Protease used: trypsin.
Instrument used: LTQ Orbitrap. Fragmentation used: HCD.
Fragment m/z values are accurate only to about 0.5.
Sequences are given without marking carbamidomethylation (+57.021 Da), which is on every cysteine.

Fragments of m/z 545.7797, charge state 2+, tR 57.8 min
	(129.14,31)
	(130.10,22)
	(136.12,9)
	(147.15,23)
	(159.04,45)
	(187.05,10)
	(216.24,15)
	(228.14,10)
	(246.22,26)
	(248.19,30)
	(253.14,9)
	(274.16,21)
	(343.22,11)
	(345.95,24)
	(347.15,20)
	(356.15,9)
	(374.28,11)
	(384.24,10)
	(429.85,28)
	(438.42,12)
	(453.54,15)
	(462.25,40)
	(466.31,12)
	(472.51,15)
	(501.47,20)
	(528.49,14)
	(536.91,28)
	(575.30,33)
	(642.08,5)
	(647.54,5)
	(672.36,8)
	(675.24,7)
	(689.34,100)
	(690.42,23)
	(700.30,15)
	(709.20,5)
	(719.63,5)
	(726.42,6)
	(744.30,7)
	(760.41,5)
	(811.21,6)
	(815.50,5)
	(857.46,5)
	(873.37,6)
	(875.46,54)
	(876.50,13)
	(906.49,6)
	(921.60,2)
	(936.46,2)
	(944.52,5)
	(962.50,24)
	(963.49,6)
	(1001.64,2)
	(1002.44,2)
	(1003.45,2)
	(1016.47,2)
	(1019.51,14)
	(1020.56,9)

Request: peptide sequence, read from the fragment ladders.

Precursor neutral mass is 1089.545 Da (m/z 545.7797, charge state 2+).

From the C-terminus, the y series, with water plus one proton (19.018) as its origin:
y1 147.15: +128.13 = K/Q
y2 248.19: +101.04 = T
y4 462.25: +214.06 = tentatively D + V, or L/I + T, order unknown
y5 575.30: +113.05 = L/I
y6 689.34: +114.04 = N
y7 875.46: +186.12 = W
y8 962.50: +87.04 = S
y9 1019.51: +57.01 = G
Difference between MH+ and the last y ion: 71.04 = A

Reading the b ions from the N-terminus, with a proton (1.007) as the start:
b? 216.24: +215.23 = tentatively K/Q + S, or N + T, order unknown
b? 744.30: +528.06 = an unresolved gap
Difference between MH+ less water and the last b ion: 328.24 = an unresolved gap

Joining the ladders at b 744.30 and y 462.25: 114.99 = D
Joining the ladders at b 744.30 and y 248.19: 99.07 = V

The match is AGSWNIDVTK (calculated mass 1089.545 Da). The steps do not tell L from I or K from Q, so the letters chosen there are not shown by the ladders.

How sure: 99%
Labelled peaks: 129.14 b2 or y1-H2O | 147.15 y1 | 159.04 imm(W) | 216.24 b3 | 248.19 y2 | 374.28 a4 | 384.24 b4-H2O | 438.42 y7++ | 462.25 y4 | 536.91 precursor-H2O++ | 575.30 y5 | 672.36 y6-NH3 | 689.34 y6 | 690.42 y6 iso1 | 726.42 b7-H2O | 744.30 b7 | 815.50 a8 | 857.46 y7-H2O | 875.46 y7 | 876.50 y7 iso1 | 962.50 y8 | 963.49 y8 iso1 | 1001.64 y9-H2O | 1019.51 y9 | 1020.56 y9 iso1